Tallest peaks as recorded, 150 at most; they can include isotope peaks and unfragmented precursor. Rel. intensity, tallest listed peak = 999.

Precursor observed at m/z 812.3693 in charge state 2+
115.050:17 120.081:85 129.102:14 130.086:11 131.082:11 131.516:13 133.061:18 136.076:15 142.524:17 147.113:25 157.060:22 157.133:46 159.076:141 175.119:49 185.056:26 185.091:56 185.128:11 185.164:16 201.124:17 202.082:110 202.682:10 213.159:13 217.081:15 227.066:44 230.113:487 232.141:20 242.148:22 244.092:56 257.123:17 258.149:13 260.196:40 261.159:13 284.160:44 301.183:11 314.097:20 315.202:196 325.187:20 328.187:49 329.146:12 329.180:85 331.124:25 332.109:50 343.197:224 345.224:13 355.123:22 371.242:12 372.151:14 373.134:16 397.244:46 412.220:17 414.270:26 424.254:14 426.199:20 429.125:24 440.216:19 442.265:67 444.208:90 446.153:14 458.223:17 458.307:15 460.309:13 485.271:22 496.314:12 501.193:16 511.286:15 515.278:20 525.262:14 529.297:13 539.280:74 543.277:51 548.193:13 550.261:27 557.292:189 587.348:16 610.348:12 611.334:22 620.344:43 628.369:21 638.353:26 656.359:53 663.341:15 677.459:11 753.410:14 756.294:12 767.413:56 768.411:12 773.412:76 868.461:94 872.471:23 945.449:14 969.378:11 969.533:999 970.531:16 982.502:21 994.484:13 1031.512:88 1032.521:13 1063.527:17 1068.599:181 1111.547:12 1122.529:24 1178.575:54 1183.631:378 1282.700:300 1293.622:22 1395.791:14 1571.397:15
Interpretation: SNEDFYTFC(cam)SLLK, probability 0.90
Mods: carbamidomethylation on C9
Chemical formula: C73H106N16O24S
Mass error: -2.8 ppm
Backbone bonds with an ion: 10 of 12
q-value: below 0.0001
Protein: CARD domain-containing protein (TRIADDRAFT_59577, B3S616)
Location: 67-79
Neutral mass: 1622.724 Da
Residues the ladder does not order: S1-N2, S10-L11
Peak identities:
  147.113 y1
  260.196 y2
  460.309 y4
  620.344 y5
  767.413 y6
  868.461 y7
  1031.512 y8
  1178.575 y9
  1293.622 y10
  202.082 b2
  331.124 b3
  446.153 b4
  756.294 b6
  129.102 y1-H2O
  130.086 y1-NH3
  185.056 b2-NH3
  314.097 b3-NH3
  429.125 b4-NH3
  120.081 imm(F)
  136.076 imm(Y)
  768.411 y6 iso1
  1032.521 y8 iso1
Probably co-isolated: TGAIVDVPVGEELLGR, charge 2, m/z 812.95; its peaks: b2 159.076, y1 175.119, b3 230.113, y2 232.141, b4 343.197, y3 345.224, b5 442.265, y4 458.307, b6 557.292, y5 587.348, b7 656.359, b8 753.410, y7 773.412, y9 969.533, y10 1068.599, y11 1183.631, y12 1282.700, y13 1395.791

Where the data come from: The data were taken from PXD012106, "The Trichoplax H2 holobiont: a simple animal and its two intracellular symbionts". The sample was prepared from Trichoplax sp. H2. Metaproteomics of whole Trichoplax H2 animals hosting two intracellular bacterial symbionts. Pooled samples of 10 or 30 individuals were analysed to characterise symbiont physiology. No experimental contrast between conditions is designed. Cleaved with trypsin. Fragmentation: HCD; instrument: Q Exactive.